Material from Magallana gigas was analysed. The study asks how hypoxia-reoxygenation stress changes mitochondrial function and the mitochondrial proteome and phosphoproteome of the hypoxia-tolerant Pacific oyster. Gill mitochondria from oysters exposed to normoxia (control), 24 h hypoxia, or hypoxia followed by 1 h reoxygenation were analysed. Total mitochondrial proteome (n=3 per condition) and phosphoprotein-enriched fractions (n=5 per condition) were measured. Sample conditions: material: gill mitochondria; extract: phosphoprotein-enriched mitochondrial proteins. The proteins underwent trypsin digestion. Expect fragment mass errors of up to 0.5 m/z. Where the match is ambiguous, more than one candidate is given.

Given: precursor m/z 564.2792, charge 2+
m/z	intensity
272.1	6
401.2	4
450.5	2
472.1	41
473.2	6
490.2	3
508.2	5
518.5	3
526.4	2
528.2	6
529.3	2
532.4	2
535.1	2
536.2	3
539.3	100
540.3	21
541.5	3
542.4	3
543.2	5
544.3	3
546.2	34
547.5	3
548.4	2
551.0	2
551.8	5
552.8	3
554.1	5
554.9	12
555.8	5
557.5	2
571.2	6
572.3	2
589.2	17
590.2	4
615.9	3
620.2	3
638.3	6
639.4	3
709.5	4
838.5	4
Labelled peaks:
* 272.1 = b(2)-H2O
* 401.2 = b(3)-H2O
* 472.1 = b(4)-H2O
* 473.2 = b(4)-H2O iso1
* 490.2 = b(4)
* 539.3 = y(5)
* 540.3 = y(5) iso1
* 554.9 = precursor-H2O++
* 571.2 = b(5)-H2O
* 572.3 = b(5)-H2O iso1
* 589.2 = b(5)
* 590.2 = b(5) iso1
* 638.3 = y(6)
* 709.5 = y(7)
* 838.5 = y(8)
Peptide matches:
  EC(cam)EAVPPAVR | high, 90%
Theoretical neutral mass: 1126.5441 Da | Intensity explained: 68% | Residues the ladder does not order: E1-C2, P6-R10